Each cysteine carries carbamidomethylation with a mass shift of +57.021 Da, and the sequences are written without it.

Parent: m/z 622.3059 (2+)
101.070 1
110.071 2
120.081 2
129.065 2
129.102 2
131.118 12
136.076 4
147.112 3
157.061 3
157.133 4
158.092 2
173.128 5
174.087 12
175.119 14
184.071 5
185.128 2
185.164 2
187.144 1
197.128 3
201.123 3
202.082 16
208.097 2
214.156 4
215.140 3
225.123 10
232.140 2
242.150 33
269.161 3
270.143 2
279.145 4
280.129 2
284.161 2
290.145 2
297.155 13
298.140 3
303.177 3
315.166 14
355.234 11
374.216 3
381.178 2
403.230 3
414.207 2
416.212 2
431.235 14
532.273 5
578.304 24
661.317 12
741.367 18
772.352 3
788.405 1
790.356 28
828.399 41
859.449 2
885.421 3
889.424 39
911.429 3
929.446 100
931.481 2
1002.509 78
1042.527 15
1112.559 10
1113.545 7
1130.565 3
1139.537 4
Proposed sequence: NSITSYFGAAGR
Assignment confidence: 0.99
Molecular formula: C54H82N16O18
Monoisotopic mass: 1242.5993 Da
Ion assignments: y(1) = 175.119, y(2) = 232.140, y(3) = 303.177, y(4) = 374.216, y(5) = 431.235, y(6) = 578.304, y(7) = 741.367, y(8) = 828.399, y(9) = 929.446, y(10) = 1042.527, b(2) = 202.082, b(3) = 315.166, b(4) = 416.212, y(1)-NH3 = 158.092, y(5)-NH3 = 414.207, y(9)-H2O = 911.429, b(2)-H2O = 184.071, b(3)-H2O = 297.155, b(3)-NH3 = 298.140, a(2) = 174.087, int(GA-CO) = 101.070, int(GA) = 129.065, int(SI-CO) = 173.128, int(IT-CO) = 187.144, int(IT-H2O) = 197.128, int(SI) = 201.123, int(IT) = 215.140, immonium F = 120.081, immonium Y = 136.076

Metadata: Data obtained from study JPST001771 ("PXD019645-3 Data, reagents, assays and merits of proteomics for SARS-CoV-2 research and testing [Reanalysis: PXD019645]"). Recorded for this sample: material: cells. Enzyme: trypsin. Data were collected on Orbitrap Fusion Lumos.